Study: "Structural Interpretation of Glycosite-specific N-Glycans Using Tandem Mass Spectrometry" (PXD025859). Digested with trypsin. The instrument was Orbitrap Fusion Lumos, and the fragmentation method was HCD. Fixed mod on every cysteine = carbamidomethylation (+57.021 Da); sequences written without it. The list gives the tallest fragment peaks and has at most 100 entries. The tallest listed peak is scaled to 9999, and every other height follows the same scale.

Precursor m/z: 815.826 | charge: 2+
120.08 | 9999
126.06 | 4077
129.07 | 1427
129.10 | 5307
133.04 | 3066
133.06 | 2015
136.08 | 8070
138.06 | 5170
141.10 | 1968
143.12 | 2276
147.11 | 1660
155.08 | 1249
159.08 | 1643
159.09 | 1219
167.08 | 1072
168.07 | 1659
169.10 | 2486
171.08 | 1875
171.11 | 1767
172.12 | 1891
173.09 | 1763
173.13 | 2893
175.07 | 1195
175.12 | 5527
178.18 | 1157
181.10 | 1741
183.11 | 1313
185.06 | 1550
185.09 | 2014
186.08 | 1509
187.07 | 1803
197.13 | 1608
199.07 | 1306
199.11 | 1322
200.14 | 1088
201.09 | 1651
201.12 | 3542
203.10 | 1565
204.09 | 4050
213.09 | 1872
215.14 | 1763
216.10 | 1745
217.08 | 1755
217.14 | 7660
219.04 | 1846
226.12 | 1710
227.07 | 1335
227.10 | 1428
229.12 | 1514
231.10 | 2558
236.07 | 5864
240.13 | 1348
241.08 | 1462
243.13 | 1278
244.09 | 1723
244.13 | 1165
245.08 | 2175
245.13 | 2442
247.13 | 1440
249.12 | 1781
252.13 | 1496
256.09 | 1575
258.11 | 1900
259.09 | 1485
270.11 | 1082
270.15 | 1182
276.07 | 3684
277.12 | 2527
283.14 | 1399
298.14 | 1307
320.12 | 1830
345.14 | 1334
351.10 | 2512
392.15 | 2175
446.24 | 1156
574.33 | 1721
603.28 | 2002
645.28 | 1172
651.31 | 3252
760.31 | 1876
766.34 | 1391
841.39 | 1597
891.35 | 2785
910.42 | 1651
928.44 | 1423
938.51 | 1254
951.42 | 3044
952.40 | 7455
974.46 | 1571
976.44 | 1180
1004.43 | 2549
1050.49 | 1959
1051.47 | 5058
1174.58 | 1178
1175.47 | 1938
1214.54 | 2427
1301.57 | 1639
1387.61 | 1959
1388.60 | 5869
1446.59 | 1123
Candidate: DSAQKDDMIFEDCG (0.90)
PTMs: only the fixed ones
Explained intensity: 15%
Backbone bonds with an ion: 6 of 13
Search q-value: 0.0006
Specificity: one end was not made by the enzyme
Order taken from the database: D1-D6, F10-E11, C13-G14
Ion assignments: 120.08 -> imm(F), 236.07 -> y(2)+, 133.04 -> imm(C(cam)), 891.35 -> b(8)+, 1004.43 -> b(9)+, 351.10 -> y(3)+, 760.31 -> b(7)+, 256.09 -> b(3)-H2O+, 185.06 -> b(2)-H2O+, 175.07 -> a(2)+, 976.44 -> a(9)+, 645.28 -> b(6)+